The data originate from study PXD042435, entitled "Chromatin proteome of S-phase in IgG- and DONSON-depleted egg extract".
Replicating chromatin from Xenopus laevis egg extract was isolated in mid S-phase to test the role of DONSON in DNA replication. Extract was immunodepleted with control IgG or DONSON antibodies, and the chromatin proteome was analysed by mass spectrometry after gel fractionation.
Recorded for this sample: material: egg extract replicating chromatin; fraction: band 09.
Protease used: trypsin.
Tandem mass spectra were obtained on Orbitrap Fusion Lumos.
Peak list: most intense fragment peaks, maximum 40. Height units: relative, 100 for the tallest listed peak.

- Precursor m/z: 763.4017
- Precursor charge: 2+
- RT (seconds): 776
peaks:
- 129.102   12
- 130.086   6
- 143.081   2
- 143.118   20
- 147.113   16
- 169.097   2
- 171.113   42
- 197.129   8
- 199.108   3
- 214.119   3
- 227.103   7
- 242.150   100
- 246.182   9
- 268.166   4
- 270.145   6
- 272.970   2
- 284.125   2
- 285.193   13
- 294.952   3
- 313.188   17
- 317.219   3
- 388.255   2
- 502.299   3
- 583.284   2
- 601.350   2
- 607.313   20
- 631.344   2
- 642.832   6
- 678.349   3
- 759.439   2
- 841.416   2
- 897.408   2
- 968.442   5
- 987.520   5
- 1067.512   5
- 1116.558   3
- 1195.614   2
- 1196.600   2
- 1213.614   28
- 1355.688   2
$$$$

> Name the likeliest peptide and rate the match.
AVAAPEGGNKENAAVK
Certainty: very strong

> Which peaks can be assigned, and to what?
{"129.10": "y1-H2O", "130.09": "y1-NH3", "143.08": "internal-AA", "143.12": "a2", "147.11": "y1", "169.10": "internal-AP", "171.11": "b2", "199.11": "internal-PE-CO", "227.10": "internal-PE", "242.15": "b3", "246.18": "y2", "284.13": "internal-PEG", "285.19": "a4", "313.19": "b4", "317.22": "y3", "388.26": "y4", "502.30": "y5", "583.28": "internal-PEGGNK", "607.31": "y12^2", "631.34": "y6", "642.83": "y13^2", "678.35": "y14^2", "759.44": "y7", "987.52": "y10", "1116.56": "y11", "1195.61": "y12-H2O", "1196.60": "y12-NH3", "1213.61": "y12", "1355.69": "y14"}

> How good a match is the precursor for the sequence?
Error in ppm: -0.5 (calculated m/z 763.4021).

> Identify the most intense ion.
The peak at m/z 242.150 is the ion b3, which here means the first 3 residues (AVA), charge 1+.

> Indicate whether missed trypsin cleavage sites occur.
Count: 1. Location: after K10.